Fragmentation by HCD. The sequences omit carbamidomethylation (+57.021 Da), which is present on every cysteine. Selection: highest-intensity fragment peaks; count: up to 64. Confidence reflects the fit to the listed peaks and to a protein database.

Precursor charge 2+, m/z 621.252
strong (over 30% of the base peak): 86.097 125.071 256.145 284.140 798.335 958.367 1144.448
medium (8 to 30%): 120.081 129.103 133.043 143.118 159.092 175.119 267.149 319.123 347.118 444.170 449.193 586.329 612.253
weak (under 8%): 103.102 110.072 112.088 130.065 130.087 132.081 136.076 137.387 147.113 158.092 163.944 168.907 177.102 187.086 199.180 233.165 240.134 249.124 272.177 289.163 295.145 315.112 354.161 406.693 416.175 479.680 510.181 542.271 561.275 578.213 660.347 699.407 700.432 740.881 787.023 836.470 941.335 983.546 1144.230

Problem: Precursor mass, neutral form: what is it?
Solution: 1240.489 Da. Working: subtract the proton mass 1.00728 from the m/z, then multiply by 2.

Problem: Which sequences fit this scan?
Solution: PWCWYCNR
Match probability: 99%

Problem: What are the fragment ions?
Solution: imm(R-NH3) 112.088; imm(C(cam)) 133.043; imm(Y) 136.076; y1-NH3 158.092; imm(W) 159.092; y1 175.119; a2 256.145; b2 284.140; y2 289.163; internal-WC-CO 319.123; internal-WC 347.118; a3 416.175; b3 444.170; y3 449.193; internal-CWY 510.181; y4 612.253; y5 798.335; y6-NH3 941.335; y6 958.367; y7 1144.448

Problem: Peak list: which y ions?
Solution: y1, y2, y3, y4, y5, y6 and y7.

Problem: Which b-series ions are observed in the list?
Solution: b2 and b3.